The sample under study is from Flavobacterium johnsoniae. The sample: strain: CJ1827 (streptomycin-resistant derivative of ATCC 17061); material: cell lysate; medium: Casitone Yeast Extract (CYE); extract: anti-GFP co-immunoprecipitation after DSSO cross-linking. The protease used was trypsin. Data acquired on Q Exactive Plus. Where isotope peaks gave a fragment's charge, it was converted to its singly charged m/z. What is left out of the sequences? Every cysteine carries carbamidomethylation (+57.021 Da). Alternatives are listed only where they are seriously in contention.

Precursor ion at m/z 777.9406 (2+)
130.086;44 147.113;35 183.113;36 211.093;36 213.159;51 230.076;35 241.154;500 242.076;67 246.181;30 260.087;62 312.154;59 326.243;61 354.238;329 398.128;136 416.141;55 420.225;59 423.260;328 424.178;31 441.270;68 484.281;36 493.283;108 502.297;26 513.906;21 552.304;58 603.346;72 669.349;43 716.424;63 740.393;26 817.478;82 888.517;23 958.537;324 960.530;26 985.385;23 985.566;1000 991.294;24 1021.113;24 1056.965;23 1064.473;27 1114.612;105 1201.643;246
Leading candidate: (+27.99)-VILSEPATITNAAVK
ID confidence: 0.85
Modified residues: formylation on the N-terminus
Molecular formula: C69H119N17O23
Calculated monoisotopic mass: 1553.8665 Da
Intensity explained: 74%
Organism: Flavobacterium johnsoniae
Fragment annotation:
130.086;44[y1-NH3] 147.113;35[y1] 183.113;36[unassigned] 211.093;36[unassigned] 213.159;51[a2] 230.076;35[unassigned] 241.154;500[b2] 242.076;67[unassigned] 246.181;30[y2] 260.087;62[unassigned] 312.154;59[unassigned] 326.243;61[a3] 354.238;329[b3] 398.128;136[unassigned] 416.141;55[unassigned] 420.225;59[unassigned] 423.260;328[b4-H2O] 424.178;31[unassigned] 441.270;68[b4] 484.281;36[y10-H2O 2+] 493.283;108[y10 2+] 502.297;26[y5] 513.906;21[unassigned] 552.304;58[b5-H2O] 603.346;72[y6] 669.349;43[unassigned] 716.424;63[y7] 740.393;26[unassigned] 817.478;82[y8] 888.517;23[y9] 958.537;324[unassigned] 960.530;26[unassigned] 985.385;23[unassigned] 985.566;1000[y10] 991.294;24[unassigned] 1021.113;24[unassigned] 1056.965;23[unassigned] 1064.473;27[unassigned] 1114.612;105[y11] 1201.643;246[y12]